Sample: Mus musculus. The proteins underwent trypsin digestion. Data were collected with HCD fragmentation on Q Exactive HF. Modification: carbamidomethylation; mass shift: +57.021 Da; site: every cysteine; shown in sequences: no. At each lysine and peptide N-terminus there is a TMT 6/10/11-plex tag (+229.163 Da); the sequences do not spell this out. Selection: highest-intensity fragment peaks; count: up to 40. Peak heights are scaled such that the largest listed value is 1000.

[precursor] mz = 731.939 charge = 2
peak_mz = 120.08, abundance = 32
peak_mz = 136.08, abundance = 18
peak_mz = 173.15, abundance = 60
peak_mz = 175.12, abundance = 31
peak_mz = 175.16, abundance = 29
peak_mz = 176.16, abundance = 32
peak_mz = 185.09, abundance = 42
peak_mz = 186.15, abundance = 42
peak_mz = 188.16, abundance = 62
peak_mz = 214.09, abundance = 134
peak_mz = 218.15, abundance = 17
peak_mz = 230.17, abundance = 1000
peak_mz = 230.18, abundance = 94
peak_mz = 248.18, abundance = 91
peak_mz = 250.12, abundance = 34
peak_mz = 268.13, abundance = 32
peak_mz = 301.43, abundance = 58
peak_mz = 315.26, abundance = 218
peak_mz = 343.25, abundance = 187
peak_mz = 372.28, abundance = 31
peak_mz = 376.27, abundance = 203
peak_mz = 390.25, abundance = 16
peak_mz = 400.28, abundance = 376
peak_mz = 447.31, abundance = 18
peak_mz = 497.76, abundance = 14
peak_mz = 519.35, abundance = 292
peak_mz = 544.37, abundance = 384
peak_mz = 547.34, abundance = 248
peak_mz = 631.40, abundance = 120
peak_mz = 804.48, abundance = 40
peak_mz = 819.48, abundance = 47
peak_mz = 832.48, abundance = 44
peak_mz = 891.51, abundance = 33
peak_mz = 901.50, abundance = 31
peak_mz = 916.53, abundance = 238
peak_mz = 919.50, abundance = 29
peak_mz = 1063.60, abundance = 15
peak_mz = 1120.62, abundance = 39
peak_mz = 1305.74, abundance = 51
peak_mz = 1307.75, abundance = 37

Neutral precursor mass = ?
The expression (m/z − 1.00728) × 2 evaluates to 1461.863 Da.

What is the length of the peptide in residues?
It has 10 residues.

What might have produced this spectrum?
IGFPSTSPAK [confident]

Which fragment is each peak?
{"120.08": "F immonium", "185.09": "internal-PS", "230.17": "intact tag", "315.26": "a1", "343.25": "b1", "372.28": "a2", "376.27": "y1", "400.28": "b2", "447.31": "y2", "519.35": "a3", "544.37": "y3", "547.34": "b3", "631.40": "y4", "804.48": "a6", "819.48": "y6", "832.48": "b6", "891.51": "a7", "901.50": "b7-H2O", "916.53": "y7", "919.50": "b7", "1063.60": "y8", "1120.62": "y9"}